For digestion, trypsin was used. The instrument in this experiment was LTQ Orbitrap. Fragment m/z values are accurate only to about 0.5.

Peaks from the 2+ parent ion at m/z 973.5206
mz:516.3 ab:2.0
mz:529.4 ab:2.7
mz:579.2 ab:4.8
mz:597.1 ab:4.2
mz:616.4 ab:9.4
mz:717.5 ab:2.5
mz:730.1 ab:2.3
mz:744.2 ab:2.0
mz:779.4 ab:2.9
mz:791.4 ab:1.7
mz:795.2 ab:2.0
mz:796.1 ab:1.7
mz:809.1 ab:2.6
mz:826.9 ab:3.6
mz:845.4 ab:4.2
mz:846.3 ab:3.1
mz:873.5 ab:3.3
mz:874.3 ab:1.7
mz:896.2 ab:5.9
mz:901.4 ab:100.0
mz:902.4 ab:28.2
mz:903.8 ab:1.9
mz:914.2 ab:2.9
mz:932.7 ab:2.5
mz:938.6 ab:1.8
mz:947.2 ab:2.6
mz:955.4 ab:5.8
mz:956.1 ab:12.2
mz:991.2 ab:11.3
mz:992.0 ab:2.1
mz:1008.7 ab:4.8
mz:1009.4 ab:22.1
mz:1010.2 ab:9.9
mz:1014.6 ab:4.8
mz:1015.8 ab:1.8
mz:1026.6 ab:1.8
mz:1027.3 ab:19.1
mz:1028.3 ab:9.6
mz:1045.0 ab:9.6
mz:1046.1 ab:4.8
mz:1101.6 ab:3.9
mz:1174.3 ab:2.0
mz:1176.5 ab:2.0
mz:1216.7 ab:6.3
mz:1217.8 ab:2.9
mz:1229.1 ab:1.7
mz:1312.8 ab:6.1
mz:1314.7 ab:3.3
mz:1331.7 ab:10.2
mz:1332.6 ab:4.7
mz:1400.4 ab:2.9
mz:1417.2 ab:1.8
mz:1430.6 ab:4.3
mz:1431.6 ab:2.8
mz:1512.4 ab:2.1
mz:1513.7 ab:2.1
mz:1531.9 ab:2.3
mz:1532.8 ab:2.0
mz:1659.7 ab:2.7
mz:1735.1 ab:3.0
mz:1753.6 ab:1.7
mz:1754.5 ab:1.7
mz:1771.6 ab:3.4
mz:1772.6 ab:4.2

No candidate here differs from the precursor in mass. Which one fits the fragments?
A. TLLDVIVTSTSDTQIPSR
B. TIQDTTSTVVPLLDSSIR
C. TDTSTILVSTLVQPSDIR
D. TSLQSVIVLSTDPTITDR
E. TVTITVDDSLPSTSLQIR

The peptide is TVTITVDDSLPSTSLQIR (E). Matched ions (b and y): 3 for A, 3 for B, 2 for C, 4 for D and 18 for E.

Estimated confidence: high, 99%
Assigned peaks: 529.4: y4 | 616.4: y5 | 717.5: y6 | 845.4: b8 | 873.5: y16^2+ | 901.4: y8 | 902.4: y8 isotope | 1014.6: y9 | 1101.6: y10 | 1216.7: y11 | 1217.8: y11 isotope | 1312.8: b13-H2O | 1314.7: y12-NH3 | 1331.7: y12 | 1332.6: y12 isotope | 1430.6: y13 | 1431.6: y13 isotope | 1531.9: y14 | 1532.8: y14 isotope